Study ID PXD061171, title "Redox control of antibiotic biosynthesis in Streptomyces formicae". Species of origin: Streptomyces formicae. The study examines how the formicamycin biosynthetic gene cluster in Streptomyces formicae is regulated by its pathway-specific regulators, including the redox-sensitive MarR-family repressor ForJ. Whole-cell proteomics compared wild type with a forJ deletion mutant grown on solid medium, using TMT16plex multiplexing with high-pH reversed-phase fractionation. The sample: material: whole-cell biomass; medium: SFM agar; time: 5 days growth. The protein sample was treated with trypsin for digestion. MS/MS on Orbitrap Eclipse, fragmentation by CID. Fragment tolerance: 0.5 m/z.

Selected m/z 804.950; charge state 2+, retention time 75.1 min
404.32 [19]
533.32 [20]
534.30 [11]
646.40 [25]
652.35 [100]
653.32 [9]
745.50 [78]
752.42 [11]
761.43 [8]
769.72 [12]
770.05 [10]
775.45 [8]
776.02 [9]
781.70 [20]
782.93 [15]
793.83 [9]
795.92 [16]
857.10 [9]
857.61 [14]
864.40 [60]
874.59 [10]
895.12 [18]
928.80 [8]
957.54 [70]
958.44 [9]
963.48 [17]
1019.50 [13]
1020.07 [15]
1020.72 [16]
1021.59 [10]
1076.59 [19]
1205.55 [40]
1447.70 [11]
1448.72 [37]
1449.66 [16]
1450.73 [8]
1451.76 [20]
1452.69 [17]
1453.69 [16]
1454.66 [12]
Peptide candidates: {"[TMTpro]-VELVPDGTFTAR": "fairly confident"}
Mods: a TMTpro tag on the N-terminus | Molecular formula: C66[13C]7H118N16[15N]2O22 | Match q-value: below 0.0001 | Protein match: 4'-phosphopantetheinyl transferase entD (KY5_0438, A0A291Q1T9) | Stretches of unproven order: P5-D6, G7-R12
Interpreted peaks: 652.35 y6, 864.40 y8, 963.48 y9, 1076.59 y10, 1205.55 y11, 404.32 b1, 533.32 b2, 646.40 b3, 745.50 b4, 957.54 b6, 795.92 p-H2O++, 653.32 y6 isotope, 958.44 b6 isotope